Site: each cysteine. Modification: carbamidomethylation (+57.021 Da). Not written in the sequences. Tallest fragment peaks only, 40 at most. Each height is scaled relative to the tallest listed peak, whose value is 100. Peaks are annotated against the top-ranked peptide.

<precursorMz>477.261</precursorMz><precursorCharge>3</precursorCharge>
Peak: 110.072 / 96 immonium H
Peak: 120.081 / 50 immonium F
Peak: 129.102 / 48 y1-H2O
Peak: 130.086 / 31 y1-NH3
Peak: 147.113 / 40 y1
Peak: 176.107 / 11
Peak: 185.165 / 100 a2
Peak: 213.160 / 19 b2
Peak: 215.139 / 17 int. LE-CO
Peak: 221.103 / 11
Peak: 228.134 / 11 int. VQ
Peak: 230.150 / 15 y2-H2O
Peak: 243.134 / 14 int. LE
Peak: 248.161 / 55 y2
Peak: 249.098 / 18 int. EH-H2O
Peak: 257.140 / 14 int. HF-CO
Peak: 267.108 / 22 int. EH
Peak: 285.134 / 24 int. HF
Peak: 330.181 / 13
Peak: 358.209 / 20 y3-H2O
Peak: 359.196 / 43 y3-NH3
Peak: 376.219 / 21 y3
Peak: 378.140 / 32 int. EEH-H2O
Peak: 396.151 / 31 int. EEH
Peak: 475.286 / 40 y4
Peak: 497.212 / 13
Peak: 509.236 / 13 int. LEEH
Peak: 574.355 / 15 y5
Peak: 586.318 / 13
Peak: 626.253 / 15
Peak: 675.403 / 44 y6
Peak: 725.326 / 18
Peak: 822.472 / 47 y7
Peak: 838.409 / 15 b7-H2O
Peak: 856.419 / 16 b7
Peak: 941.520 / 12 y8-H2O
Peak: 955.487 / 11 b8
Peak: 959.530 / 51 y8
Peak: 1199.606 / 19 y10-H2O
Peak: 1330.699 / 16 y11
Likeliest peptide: VLEEHFTVVQTK (very strong)
Elemental formula: C65H104N16O20
Calculated mass: 1428.7613 Da
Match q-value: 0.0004
Precursor neutral mass: 1428.761 Da

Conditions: The study's record names Spodoptera frugiperda and Trichoplusia ni. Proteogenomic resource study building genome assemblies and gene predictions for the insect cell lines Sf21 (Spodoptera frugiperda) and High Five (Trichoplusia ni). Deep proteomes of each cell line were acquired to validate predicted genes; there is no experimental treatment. The sample: strain: Sf21; material: cells; extract: tryptic peptides, high pH reversed-phase prefractionated; method: MaxQuant Andromeda peak list, HCD FTMS. Enzyme: trypsin. Multiply charged fragments may be listed at their singly charged m/z, since the data were charge-deconvoluted.